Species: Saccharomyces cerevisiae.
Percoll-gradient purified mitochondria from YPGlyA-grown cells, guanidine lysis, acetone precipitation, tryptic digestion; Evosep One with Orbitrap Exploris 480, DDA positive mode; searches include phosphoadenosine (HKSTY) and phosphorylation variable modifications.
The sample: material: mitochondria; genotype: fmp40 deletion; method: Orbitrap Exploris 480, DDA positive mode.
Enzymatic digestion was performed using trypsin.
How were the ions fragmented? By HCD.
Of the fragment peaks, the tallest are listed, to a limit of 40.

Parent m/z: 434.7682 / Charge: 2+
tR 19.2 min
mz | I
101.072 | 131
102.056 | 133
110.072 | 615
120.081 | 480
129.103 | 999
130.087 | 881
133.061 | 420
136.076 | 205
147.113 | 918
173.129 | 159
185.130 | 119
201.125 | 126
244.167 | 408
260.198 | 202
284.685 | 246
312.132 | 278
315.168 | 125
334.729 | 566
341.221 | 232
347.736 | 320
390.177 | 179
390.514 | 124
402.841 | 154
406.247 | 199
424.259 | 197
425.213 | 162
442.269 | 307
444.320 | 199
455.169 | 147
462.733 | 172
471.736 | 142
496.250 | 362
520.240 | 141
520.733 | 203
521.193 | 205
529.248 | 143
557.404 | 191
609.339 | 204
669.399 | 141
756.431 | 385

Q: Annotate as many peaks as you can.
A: y1 147.113; y2 260.198; y4 444.320; y5 557.404; y6(2+) 347.736; b3 312.132; b4 425.213; b5 496.250; b6 609.339; y1-H2O 129.103; y1-NH3 130.087; immonium H 110.072

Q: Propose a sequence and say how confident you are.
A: SSHIALLK
ID confidence: 99%